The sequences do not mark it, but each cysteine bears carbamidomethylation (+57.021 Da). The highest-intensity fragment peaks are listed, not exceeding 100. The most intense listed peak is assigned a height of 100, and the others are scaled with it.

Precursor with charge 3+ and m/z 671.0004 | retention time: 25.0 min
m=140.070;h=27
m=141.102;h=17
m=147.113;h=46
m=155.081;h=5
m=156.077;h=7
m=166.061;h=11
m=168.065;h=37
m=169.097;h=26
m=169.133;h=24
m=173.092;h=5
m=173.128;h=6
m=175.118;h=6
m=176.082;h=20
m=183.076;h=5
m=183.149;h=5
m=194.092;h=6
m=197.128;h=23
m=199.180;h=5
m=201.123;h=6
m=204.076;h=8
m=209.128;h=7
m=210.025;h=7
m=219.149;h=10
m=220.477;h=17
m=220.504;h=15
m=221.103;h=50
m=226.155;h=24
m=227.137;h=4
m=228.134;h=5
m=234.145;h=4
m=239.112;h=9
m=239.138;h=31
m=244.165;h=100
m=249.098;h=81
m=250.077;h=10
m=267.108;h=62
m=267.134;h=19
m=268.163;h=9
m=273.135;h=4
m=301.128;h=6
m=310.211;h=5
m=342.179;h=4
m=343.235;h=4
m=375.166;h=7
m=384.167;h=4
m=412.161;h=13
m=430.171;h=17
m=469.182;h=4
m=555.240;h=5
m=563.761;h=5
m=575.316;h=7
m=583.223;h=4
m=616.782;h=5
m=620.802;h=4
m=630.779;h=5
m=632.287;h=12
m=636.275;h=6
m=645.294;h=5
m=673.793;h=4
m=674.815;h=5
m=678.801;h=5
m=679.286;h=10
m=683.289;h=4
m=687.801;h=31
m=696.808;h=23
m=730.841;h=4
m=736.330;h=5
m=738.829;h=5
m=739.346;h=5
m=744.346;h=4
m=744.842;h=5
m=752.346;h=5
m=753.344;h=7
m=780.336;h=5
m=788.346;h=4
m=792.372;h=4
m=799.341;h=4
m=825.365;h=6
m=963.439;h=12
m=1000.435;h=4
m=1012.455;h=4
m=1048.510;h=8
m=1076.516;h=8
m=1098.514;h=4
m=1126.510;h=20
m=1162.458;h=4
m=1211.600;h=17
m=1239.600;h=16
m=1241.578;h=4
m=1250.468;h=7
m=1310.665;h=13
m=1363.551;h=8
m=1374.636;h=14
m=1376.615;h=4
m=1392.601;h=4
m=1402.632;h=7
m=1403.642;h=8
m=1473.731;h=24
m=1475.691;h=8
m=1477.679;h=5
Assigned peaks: 147.113 y1, 244.165 y2, 343.235 y3, 575.316 y9²⁺, 267.108 b2, 430.171 b3, 301.128 b5²⁺, 1392.601 b11, 696.808 b11²⁺, 753.344 b12²⁺, 226.155 y2-H2O, 227.137 y2-NH3, 249.098 b2-H2O, 412.161 b3-H2O, 469.182 b4-H2O, 583.223 b5-H2O, 1000.435 b8-H2O, 630.779 b10-H2O²⁺, 687.801 b11-H2O²⁺, 744.346 b12-H2O²⁺, 744.842 b12-NH3²⁺, 239.112 a2, 375.166 internal PYN
Best candidate: EHYGNFNRPYNIYVPK, very strong
PTMs: none; Calculated mass: 2009.9748 Da; Precursor error: +2.3 ppm; Explained intensity: 38%; Bonds covered: 9 of 15; Protein: Rhoptry neck protein 3 (PF3D7_1252100, Q8I4R5); Organism: Plasmodium falciparum; Order not shown by the fragments: E1-H2, G4-N5, F6-N7, R8-N11

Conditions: The sample is from Plasmodium falciparum 3D7. Sample conditions: genotype: episomal PfRbx1-myc expression; treatment: Myc-Trap immunoprecipitation; extract: anti-Myc immunoprecipitate eluate. Proteolytic enzyme: trypsin. Instrument: Q Exactive HF; fragmentation: HCD.